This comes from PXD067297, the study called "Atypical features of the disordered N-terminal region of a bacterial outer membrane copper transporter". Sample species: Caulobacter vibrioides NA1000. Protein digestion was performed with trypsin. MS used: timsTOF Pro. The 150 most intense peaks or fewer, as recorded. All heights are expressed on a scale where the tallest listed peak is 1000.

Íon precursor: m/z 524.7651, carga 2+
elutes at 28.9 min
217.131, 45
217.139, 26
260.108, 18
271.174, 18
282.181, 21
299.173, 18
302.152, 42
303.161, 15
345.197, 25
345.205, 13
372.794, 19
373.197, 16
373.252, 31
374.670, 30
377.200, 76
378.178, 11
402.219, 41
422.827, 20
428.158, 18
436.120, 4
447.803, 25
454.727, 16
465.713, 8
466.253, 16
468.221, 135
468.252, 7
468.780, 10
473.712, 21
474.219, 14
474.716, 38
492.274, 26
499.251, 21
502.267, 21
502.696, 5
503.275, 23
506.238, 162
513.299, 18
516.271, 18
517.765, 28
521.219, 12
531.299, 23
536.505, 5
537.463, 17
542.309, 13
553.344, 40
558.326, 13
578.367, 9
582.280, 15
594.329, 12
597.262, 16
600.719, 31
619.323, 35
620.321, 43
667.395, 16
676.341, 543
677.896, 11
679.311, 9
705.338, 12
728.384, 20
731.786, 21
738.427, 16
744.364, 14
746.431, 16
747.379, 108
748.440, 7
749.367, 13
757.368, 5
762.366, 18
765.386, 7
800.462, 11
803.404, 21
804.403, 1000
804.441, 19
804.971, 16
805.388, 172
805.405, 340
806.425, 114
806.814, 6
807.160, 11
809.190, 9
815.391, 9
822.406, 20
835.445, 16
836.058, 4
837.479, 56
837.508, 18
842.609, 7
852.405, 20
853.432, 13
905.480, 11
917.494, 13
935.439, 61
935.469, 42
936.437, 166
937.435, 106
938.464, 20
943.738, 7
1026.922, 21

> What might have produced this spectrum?
LMGAGLEAMR (prob. 90%) / MLGAGLEAMR (prob. 5%)

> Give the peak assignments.
377.200 is y3, 506.238 is y4, 619.323 is y5, 676.341 is y6, 747.379 is y7, 804.403 is y8, 935.439 is y9, 468.221 is y9++, 302.152 is b3, 217.139 is a2

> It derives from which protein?
Uncharacterized protein (CCNA_02986, A0A0H3CB51), residues 624 to 633.

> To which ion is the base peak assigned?
You are looking at y8 at m/z 804.403, which corresponds to the last 8 residues (GAGLEAMR), charge 1+.

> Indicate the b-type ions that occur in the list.
b3.

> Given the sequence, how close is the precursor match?
m/z (calc) = 524.7675; error = -4.6 ppm.